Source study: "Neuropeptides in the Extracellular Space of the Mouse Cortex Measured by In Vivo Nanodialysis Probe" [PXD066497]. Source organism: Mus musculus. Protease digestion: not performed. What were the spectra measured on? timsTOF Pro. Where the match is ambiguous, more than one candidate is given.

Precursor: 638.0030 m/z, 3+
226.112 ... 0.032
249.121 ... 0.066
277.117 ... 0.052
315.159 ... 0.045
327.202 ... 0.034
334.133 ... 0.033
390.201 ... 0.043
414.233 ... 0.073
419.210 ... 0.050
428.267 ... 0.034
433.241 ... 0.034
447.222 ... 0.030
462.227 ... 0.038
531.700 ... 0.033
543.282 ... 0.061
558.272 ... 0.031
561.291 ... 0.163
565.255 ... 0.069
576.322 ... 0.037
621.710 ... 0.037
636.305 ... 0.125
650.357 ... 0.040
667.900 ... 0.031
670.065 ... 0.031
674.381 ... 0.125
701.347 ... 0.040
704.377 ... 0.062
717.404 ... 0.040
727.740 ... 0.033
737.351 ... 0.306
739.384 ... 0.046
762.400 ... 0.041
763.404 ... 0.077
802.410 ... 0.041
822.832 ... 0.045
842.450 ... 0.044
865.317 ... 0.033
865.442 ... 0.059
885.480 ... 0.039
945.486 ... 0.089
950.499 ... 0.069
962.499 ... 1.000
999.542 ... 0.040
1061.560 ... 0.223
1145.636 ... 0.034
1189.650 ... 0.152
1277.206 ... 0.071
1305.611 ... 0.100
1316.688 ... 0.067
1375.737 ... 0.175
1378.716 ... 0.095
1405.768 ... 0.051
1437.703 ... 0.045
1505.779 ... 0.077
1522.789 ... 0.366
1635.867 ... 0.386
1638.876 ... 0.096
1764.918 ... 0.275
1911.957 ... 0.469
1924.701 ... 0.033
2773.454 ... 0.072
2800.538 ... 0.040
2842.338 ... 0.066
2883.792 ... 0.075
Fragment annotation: [(636.305, "y5"), (737.351, "y6 +T"), (865.442, "y7 +K"), (962.499, "y8 +P"), (1061.560, "y9 +V"), (1189.650, "y10 +K"), (1375.737, "y12 +AD"), (1522.789, "y13 +F"), (1635.867, "y14 +L"), (1764.918, "y15 +E"), (277.117, "b2 +FE"), (390.201, "b3 +L"), (950.499, "b8"), (674.381, "b12(2+)"), (419.210, "y3-NH3"), (945.486, "y8-NH3"), (1505.779, "y13-NH3"), (249.121, "a2"), (327.202, "internal PKT"), (414.233, "internal ADKV"), (447.222, "internal LFAD")]
Peptide: FELFADKVPKTAENFR
Estimated confidence: 0.99
Mods: none; Calculated mass: 1910.9890 Da; Mass error: -1.0 ppm; Explained intensity: 59%; Bonds covered: 11 of 15; Protein match: Peptidyl-prolyl cis-trans isomerase A (Ppia, P17742); Location: 22-37; Taxon: Mus musculus